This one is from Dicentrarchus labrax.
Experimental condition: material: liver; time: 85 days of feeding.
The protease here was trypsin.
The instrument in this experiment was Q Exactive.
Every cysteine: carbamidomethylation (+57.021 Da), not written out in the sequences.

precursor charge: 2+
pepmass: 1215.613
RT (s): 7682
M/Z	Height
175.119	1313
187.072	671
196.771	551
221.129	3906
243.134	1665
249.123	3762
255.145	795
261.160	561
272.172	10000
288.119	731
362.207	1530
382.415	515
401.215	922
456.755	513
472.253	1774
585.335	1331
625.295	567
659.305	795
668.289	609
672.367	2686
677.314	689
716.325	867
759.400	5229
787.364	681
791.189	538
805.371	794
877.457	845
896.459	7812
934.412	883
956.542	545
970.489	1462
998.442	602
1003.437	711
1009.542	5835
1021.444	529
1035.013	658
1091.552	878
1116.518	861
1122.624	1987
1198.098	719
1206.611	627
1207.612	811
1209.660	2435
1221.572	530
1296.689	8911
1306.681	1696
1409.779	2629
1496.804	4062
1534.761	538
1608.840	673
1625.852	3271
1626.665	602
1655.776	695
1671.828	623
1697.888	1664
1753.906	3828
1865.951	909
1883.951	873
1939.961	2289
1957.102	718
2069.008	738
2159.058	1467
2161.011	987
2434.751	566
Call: TFLEGEGAESISSIIHSSLAEPR, firm
Formula: C105H168N28O38
Calculated mass: 2429.2074 Da
Bond coverage: 19 of 22
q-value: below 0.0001
Observed mass: 2429.211 Da
Annotation:
272.172  y2
1296.689  y12
896.459  y8
1009.542  y9
759.400  y7
1496.804  y14
221.129  a2
1753.906  y17
249.123  b2
1625.852  y15
672.367  y6
1409.779  y13
1209.660  y11
1939.961  y19
1122.624  y10
472.253  y4
243.134  int. LE
362.207  b3
2159.058  b21
970.489  y19^2+
585.335  y5
175.119  y1
401.215  y3
934.412  b9
1091.552  y21^2+
716.325  b7-18
1116.518  b11-18
877.457  y17^2+
255.145  y2-17
659.305  b6-18
805.371  b8
2069.008  y20
288.119  int. AES
1003.437  b10-18
677.314  b6
787.364  b8-18
187.072  int. EG
1035.013  y20^2+
1206.611  prec-18^2+
1671.828  b16
261.160  int. FL
1534.761  b15
1221.572  b12
1021.444  b10